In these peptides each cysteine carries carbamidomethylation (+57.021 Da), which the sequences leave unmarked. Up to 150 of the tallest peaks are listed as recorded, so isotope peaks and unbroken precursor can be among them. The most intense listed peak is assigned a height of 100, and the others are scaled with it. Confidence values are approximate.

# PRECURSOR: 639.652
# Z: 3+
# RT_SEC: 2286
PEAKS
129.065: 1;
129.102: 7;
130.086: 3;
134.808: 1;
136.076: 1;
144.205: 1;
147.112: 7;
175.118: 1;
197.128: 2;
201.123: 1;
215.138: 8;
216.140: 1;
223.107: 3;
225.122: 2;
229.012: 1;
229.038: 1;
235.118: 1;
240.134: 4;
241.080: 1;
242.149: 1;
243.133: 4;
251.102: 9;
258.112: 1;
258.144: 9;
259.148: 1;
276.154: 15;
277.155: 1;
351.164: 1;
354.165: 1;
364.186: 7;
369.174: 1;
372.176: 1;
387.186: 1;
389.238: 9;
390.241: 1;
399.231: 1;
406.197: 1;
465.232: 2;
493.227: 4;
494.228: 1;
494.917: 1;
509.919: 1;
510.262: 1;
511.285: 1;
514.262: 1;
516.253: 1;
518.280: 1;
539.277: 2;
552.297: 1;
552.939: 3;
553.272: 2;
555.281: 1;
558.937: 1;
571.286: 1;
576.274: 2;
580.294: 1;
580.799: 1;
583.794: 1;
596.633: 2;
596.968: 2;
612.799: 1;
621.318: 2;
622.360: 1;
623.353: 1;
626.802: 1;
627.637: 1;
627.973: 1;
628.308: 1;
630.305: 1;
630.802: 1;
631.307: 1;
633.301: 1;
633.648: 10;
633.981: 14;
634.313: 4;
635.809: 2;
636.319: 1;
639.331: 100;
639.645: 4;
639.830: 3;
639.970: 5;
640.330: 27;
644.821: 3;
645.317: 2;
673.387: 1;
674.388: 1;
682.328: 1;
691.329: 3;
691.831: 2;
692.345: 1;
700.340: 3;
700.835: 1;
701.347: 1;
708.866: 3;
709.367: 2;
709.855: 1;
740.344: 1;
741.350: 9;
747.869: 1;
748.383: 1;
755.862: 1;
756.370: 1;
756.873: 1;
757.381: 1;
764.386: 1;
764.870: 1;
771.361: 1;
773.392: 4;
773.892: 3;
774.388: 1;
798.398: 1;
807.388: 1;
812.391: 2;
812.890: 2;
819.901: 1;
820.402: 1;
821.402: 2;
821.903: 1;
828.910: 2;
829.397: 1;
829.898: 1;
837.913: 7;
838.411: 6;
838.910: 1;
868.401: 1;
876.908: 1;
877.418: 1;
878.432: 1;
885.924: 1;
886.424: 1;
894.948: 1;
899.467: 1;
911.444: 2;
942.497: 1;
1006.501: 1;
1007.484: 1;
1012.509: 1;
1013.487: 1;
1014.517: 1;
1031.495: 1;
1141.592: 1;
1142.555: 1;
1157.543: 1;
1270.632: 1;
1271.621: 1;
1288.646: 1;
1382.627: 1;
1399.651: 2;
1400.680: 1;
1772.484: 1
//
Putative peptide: ELEEKEQERLDIEEK
Probability: 0.99
Not ruled out: -
Molecular formula: C80H133N21O33; Monoisotopic mass: 1915.9375 Da; Matched intensity: 41%; Backbone bonds with an ion: 11 of 14; Protein: Kinesin-like protein KIF3A (KIF3A, Q9Y496); Taxon: Homo sapiens; Residues the ladder does not order: E8-L10, I12-E13
Labelled peaks:
ion	m/z
y1	147.112
y2	276.154
y4	518.280
y5	633.301
y9^2+	580.294
y10	1288.646
y10^2+	644.821
y11^2+	708.866
y12^2+	773.392
y13^2+	837.913
y14^3+	596.633
b2	243.133
b3	372.176
b7	886.424
b11	1399.651
b11^2+	700.340
b13^2+	821.402
b14^2+	885.924
y1-18	129.102
y1-17	130.086
y2-18	258.144
y3-18	387.186
y8-17	1014.517
y9-18	1141.592
y9-17	1142.555
y9-18^2+	571.286
y10-18	1270.632
y10-18^2+	635.809
y10-17^2+	636.319
y12-18^2+	764.386
y12-17^2+	764.870
y13-18^2+	828.910
y13-17^2+	829.397
b2-18	225.122
b3-18	354.165
b6-18	740.344
b7-18	868.401
b11-17	1382.627
b11-18^2+	691.329
b12-18^2+	747.869
b13-18^2+	812.391
b14-18^2+	876.908
a2	215.138
parent-18^3+	633.648
parent-17^3+	633.981
int. ERL	399.231
int. ERLD	514.262
a2 isotope	216.140
y2-18 isotope	259.148
y2 isotope	277.155
y9^2+ isotope	580.799
y14^3+ isotope	596.968
parent-17^3+ isotope	634.313
y10^2+ isotope	645.317
b11-18^2+ isotope	691.831
b11^2+ isotope	700.835
y11^2+ isotope	709.367
y12^2+ isotope	773.892
y12^2+ 2nd isotope	774.388
b13-18^2+ isotope	812.890
b13^2+ isotope	821.903
y13-17^2+ isotope	829.898
y13^2+ isotope	838.411
y13^2+ 2nd isotope	838.910
b14-18^2+ isotope	877.418

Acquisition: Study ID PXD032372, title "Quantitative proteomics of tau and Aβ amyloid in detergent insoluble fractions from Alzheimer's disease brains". Organism of origin: Homo sapiens. Sample details: material: frontal cortex; clinical group: Alzheimer's disease. Cleaved with trypsin. For these measurements the instrument was Orbitrap Eclipse and fragmentation was done by HCD.